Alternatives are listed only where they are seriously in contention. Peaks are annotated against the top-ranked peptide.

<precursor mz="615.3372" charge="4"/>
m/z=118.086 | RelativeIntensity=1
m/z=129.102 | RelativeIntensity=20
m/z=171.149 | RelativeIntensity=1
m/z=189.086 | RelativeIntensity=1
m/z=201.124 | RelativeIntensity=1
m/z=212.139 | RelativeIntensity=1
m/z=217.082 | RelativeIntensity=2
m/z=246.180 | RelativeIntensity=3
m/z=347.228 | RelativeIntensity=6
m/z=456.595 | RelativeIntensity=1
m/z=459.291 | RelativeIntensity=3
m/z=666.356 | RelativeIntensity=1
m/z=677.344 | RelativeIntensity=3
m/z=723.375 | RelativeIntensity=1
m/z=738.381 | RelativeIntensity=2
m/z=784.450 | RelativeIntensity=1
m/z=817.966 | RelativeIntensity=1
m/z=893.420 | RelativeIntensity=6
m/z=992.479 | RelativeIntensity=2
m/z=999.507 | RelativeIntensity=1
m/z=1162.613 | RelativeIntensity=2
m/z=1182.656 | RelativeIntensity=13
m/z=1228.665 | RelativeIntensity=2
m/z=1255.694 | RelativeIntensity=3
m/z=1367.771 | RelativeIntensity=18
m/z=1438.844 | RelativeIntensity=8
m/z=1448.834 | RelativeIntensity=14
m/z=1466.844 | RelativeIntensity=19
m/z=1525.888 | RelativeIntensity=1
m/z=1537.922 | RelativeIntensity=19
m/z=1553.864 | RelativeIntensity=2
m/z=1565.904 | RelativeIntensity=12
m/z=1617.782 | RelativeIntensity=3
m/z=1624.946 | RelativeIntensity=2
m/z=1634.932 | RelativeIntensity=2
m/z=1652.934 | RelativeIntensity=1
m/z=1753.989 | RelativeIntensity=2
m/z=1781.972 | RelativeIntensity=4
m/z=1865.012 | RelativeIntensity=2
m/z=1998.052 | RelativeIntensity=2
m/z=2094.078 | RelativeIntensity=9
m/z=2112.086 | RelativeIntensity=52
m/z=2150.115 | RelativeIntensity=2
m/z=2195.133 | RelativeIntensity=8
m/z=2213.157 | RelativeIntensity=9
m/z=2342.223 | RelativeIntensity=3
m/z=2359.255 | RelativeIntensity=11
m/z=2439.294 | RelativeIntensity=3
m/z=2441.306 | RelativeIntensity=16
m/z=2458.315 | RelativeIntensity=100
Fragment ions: {"118.086": "y1", "246.180": "y2", "347.228": "y3", "677.344": "y6", "893.420": "y8", "992.479": "y9", "1182.656": "b10", "1367.771": "b12", "456.595": "b12³⁺", "1466.844": "b13", "1565.904": "b14", "1652.934": "b15", "1781.972": "b16", "666.356": "b18³⁺", "2112.086": "b19", "2213.157": "b20", "738.381": "b20³⁺", "1448.834": "b13-H2O", "1634.932": "b15-H2O", "817.966": "b15-H2O²⁺", "1865.012": "b17-H2O", "2094.078": "b19-H2O", "2195.133": "b20-H2O", "1162.613": "b21-NH3²⁺", "212.139": "a2", "1438.844": "a13", "1624.946": "a15", "1753.989": "a16", "2458.315": "precursor", "189.086": "SE-CO internal", "217.082": "SE internal"}
Ranking: {"[Gln->pyro-Glu]-QKTTTRRIVDGKVVSETNDTKV": "probable"}
Modified residues: cyclisation to pyroglutamate on the N-terminus; Formula: C103H180N32O37; Bond coverage: 10 of 21; From protein: Keratin, type I cytoskeletal 18 (KRT18, P05783); Residues: 406-427

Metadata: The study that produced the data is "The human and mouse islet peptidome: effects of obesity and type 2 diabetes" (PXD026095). Species in the dataset: Homo sapiens and Mus musculus. Was there a digestion step? No, the peptides were measured without protease treatment. Which instrument? Q Exactive.